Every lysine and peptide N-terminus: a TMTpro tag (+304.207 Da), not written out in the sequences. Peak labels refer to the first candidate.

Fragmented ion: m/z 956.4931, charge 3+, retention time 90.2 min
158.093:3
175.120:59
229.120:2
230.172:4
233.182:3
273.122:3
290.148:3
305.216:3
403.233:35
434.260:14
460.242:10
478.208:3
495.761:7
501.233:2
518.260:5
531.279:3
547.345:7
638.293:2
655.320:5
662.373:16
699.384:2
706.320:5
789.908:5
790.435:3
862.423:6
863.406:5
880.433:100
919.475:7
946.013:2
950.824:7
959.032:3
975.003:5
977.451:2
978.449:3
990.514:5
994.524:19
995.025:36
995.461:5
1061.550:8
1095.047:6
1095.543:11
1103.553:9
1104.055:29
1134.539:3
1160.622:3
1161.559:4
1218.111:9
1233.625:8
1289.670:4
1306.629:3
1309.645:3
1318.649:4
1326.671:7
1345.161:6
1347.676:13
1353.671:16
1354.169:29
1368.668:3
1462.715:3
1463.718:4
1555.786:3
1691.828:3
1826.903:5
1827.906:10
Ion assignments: 158.093 is y1-NH3, 175.120 is y1, 229.120 is internal ID, 273.122 is y2-NH3, 290.148 is y2, 305.216 is intact tag, 403.233 is y3, 434.260 is b1, 478.208 is internal DPQH, 501.233 is y4-NH3, 518.260 is y4, 547.345 is b2, 638.293 is y5-NH3, 655.320 is y5, 662.373 is b3, 706.320 is internal PQHDLD, 789.908 is y13 2+, 790.435 is b4, 862.423 is y7-H2O, 863.406 is y7-NH3, 880.433 is y7, 919.475 is b5, 950.824 is precursor-NH3 3+, 975.003 is y17 2+, 977.451 is y8-H2O, 978.449 is y8-H2O 13C, 990.514 is b6, 994.524 is b15 2+, 995.025 is b15 2+ 13C, 995.461 is y8, 1061.550 is b7, 1095.047 is y19-NH3 2+, 1095.543 is y19-NH3 2+ 13C, 1103.553 is y19 2+, 1134.539 is y9-NH3, 1160.622 is b8, 1289.670 is b9, 1462.715 is y12-NH3, 1463.718 is y12-NH3 13C
First choice: EIDQEAAVEVSQLRDPQHDLDR
Match probability: 99%
Competing matches: none in contention
PTMs: only the fixed ones; Molecular formula: C114[13C]7H196N34[15N]2O44; Monoisotopic mass: 2866.4382 Da; Mass error: +6.7 ppm; Source protein: Cytochrome b-c1 complex subunit Rieske, mitochondrial (Uqcrfs1, Q9CR68); Protein positions: 183-204; Species: Mus musculus; Order taken from the database: V10-R14, P16-Q17

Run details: Sample source (organism): Mus musculus. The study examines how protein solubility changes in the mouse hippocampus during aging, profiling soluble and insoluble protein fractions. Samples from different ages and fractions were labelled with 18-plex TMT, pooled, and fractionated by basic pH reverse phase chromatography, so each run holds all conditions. Recorded for this sample: run type: fraction series; material: hippocampus; fraction: 14. enzyme=trypsin. These are HCD spectra acquired on Orbitrap Exploris 480.